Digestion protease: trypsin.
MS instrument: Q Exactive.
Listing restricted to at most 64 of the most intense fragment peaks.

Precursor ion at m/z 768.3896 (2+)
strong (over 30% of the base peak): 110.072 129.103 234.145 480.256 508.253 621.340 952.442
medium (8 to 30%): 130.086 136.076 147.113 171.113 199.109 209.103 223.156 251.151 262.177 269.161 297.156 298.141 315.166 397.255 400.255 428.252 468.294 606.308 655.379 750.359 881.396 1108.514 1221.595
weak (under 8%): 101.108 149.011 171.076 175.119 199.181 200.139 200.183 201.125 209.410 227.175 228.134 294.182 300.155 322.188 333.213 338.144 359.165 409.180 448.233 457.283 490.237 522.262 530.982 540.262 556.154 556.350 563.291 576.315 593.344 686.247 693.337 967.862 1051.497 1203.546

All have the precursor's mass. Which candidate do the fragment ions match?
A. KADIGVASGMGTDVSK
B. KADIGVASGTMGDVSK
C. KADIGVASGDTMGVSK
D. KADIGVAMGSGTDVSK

D, that is, KADIGVAMGSGTDVSK.

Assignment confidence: confident
Matched peaks: [(147.11, "y1"), (234.15, "y2"), (333.21, "y3"), (448.23, "y4"), (606.31, "y6"), (693.34, "y7"), (750.36, "y8"), (881.40, "y9"), (952.44, "y10"), (1051.50, "y11"), (1108.51, "y12"), (1221.60, "y13"), (200.14, "b2"), (315.17, "b3"), (428.25, "b4"), (655.38, "b7"), (1203.55, "b13"), (129.10, "y1-H2O"), (130.09, "y1-NH3"), (297.16, "b3-H2O"), (298.14, "b3-NH3"), (101.11, "a1"), (400.26, "a4"), (228.13, "internal-GVA"), (300.16, "internal-ADI")]